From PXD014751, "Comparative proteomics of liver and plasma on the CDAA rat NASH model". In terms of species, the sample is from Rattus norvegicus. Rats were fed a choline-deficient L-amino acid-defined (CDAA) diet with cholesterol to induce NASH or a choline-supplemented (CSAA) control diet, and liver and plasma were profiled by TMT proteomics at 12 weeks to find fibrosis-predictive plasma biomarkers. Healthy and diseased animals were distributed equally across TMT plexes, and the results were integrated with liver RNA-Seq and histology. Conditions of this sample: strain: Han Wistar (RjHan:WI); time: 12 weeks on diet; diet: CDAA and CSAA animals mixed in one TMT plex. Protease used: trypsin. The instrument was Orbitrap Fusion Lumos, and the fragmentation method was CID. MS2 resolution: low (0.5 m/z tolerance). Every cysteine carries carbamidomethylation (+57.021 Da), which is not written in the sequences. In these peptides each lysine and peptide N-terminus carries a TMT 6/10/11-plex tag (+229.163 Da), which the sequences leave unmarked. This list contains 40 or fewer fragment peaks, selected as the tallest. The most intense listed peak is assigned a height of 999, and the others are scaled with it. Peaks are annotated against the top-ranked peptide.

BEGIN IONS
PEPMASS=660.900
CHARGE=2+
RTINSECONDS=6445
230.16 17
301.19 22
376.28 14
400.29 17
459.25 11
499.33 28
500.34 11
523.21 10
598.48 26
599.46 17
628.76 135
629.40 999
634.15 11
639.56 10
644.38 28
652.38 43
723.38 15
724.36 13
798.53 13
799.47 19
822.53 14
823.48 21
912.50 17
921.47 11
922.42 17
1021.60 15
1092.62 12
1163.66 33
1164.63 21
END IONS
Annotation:
m/z 376.28: y1 +K
m/z 652.38: y3 +EM[+15.9949]
m/z 301.19: b1 +A
m/z 400.29: b2 +V
m/z 499.33: b3 +V
m/z 598.48: b4 +V
m/z 798.53: b6 +AE
m/z 500.34: b3 M+1
Leading candidate: AVVVAEM[+15.9949]K (prob. 0.90)
Modifications: oxidation on M7 | Chemical formula: C53[13C]8H107N11[15N]2O16S | Calculated monoisotopic mass: 1319.7889 Da | Explained intensity: 11% | Backbone bonds with an ion: 7 of 7 | From protein: Argininosuccinate lyase (Asl, P20673) | Protein's organism: Rattus norvegicus